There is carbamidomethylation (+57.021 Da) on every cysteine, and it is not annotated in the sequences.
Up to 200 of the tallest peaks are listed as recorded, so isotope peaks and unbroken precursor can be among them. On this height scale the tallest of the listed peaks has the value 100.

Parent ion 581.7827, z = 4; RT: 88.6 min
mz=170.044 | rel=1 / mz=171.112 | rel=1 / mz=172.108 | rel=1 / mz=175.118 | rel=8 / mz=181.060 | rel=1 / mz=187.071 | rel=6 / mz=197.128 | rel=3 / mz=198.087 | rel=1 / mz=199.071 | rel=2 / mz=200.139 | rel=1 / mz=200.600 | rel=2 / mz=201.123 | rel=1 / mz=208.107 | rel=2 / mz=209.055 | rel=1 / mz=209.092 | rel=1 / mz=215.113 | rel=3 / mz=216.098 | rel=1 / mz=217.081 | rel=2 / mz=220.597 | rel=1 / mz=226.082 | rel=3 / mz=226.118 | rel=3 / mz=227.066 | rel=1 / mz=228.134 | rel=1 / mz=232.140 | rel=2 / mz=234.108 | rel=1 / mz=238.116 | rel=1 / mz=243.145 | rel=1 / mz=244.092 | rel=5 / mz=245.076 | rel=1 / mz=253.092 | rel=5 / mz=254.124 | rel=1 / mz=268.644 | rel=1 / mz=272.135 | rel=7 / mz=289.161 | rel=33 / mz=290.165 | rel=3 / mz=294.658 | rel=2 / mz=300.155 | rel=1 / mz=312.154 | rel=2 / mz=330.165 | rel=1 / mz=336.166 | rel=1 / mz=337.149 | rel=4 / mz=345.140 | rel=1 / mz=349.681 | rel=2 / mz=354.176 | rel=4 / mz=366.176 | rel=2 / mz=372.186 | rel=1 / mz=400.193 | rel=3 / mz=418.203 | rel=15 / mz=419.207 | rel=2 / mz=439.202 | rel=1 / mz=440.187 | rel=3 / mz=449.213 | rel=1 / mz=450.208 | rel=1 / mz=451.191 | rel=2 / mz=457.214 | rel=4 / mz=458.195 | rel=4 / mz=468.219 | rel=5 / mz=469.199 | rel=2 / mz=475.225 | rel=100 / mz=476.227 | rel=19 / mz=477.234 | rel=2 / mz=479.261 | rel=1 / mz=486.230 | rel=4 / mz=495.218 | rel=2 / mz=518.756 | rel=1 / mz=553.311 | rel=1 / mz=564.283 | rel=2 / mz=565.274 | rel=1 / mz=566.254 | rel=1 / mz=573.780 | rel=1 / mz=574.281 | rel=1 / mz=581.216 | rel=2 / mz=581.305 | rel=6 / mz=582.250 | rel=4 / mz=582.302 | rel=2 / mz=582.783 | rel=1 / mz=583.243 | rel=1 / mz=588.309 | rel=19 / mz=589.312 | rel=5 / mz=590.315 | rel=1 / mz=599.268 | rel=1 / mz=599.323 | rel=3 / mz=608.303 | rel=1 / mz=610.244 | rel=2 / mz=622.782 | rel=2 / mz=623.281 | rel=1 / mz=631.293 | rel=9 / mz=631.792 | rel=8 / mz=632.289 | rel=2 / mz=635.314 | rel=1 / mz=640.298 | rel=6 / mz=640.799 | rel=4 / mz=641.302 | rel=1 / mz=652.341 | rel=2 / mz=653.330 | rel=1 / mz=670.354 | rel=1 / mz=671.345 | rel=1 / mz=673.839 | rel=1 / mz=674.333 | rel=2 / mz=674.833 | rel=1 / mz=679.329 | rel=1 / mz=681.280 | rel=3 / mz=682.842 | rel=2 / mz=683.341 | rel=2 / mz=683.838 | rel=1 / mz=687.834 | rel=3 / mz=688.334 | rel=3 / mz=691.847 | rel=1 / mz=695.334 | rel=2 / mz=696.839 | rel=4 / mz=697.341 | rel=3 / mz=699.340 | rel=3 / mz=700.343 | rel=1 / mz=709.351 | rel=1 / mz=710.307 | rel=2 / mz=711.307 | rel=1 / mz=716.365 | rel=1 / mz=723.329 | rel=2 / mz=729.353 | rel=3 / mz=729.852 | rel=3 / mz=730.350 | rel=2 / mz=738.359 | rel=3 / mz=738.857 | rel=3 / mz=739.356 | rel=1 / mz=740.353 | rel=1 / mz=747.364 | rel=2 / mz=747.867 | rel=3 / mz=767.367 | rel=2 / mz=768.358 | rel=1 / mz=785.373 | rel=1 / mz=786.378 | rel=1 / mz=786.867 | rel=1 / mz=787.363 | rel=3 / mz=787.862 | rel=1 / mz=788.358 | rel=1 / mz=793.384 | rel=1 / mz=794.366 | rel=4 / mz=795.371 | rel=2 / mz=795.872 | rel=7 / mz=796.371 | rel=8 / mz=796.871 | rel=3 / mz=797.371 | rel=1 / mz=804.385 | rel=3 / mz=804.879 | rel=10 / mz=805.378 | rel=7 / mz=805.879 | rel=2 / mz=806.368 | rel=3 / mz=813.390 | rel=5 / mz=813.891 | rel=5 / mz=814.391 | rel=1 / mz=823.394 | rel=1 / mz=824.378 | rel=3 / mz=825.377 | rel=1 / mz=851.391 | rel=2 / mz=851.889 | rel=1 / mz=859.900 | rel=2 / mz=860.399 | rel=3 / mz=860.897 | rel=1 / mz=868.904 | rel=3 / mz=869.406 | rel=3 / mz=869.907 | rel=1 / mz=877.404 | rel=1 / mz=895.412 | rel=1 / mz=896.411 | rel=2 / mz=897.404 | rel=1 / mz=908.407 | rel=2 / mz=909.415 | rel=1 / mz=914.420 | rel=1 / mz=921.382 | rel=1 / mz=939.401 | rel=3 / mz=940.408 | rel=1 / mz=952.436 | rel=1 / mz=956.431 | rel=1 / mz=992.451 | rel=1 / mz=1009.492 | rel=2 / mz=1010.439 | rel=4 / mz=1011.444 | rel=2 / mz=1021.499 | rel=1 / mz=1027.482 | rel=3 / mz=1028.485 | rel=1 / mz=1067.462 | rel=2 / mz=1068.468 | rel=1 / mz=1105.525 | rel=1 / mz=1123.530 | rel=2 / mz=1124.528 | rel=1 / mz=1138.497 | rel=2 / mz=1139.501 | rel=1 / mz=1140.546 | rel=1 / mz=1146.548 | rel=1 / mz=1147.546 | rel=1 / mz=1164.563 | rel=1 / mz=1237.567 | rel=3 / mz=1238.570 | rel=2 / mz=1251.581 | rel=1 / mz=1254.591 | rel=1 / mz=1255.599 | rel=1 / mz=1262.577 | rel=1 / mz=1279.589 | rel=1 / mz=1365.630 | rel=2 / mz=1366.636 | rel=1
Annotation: {"175.118": "y1", "232.140": "y2", "289.161": "y3", "418.203": "y4", "475.225": "y5", "238.116": "y5 2+", "588.309": "y6", "294.658": "y6 2+", "716.365": "y7", "244.092": "b2", "372.186": "b3", "486.230": "b4", "670.354": "b6", "785.373": "b7", "914.420": "b8", "1164.563": "b10", "1279.589": "b11", "640.298": "b11 2+", "696.839": "b12 2+", "747.364": "b13 2+", "804.879": "b14 2+", "868.904": "b15 2+", "679.329": "b18 3+", "215.113": "y2-NH3", "272.135": "y3-NH3", "400.193": "y4-H2O", "200.600": "y4-H2O 2+", "457.214": "y5-H2O", "458.195": "y5-NH3", "699.340": "y7-NH3", "349.681": "y7-H2O 2+", "813.390": "y8-H2O", "226.082": "b2-H2O", "227.066": "b2-NH3", "354.176": "b3-H2O", "468.219": "b4-H2O", "469.199": "b4-NH3", "652.341": "b6-H2O", "653.330": "b6-NH3", "767.367": "b7-H2O", "896.411": "b8-H2O", "1009.492": "b9-H2O", "1146.548": "b10-H2O", "1147.546": "b10-NH3", "573.780": "b10-H2O 2+", "631.293": "b11-H2O 2+", "687.834": "b12-H2O 2+", "738.359": "b13-H2O 2+", "738.857": "b13-NH3 2+", "795.872": "b14-H2O 2+", "796.371": "b14-NH3 2+", "859.900": "b15-H2O 2+", "860.399": "b15-NH3 2+", "216.098": "a2", "171.112": "LG internal", "187.071": "AD internal", "199.071": "TD-H2O internal", "200.139": "NL-CO internal", "217.081": "TD internal", "228.134": "NL internal", "243.145": "NK internal", "245.076": "DE internal", "253.092": "HD internal", "300.155": "LAD internal", "312.154": "DLT-H2O internal", "330.165": "DLT internal", "345.140": "TDQ internal", "366.176": "IHD internal", "479.261": "IHDL internal", "495.218": "DEIH internal", "290.165": "y3 isotope", "419.207": "y4 isotope", "476.227": "y5 isotope", "477.234": "y5 2nd isotope", "574.281": "b10-H2O 2+ isotope", "589.312": "y6 isotope", "590.315": "y6 2nd isotope", "631.792": "b11-H2O 2+ isotope", "632.289": "b11-H2O 2+ 2nd isotope", "640.799": "b11 2+ isotope", "641.302": "b11 2+ 2nd isotope", "688.334": "b12-H2O 2+ isotope", "697.341": "b12 2+ isotope", "700.343": "y7-NH3 isotope", "739.356": "b13-NH3 2+ isotope", "747.867": "b13 2+ isotope", "786.378": "b7 isotope", "796.871": "b14-NH3 2+ isotope", "797.371": "b14-NH3 2+ 2nd isotope", "805.378": "b14 2+ isotope", "805.879": "b14 2+ 2nd isotope", "814.391": "y8-H2O isotope", "860.897": "b15-NH3 2+ isotope", "869.406": "b15 2+ isotope", "869.907": "b15 2+ 2nd isotope"}
Possible peptides:
1. ENKNLADEIHDLTDQLGEGGR, 99%
PTMs: none; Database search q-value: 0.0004; Observed mass: 2323.102 Da

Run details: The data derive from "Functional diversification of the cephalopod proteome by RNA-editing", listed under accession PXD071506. The study's record names Homo sapiens and Doryteuthis pealeii. Proteins were digested with trypsin. How were the spectra acquired? On Orbitrap Exploris 480, using HCD.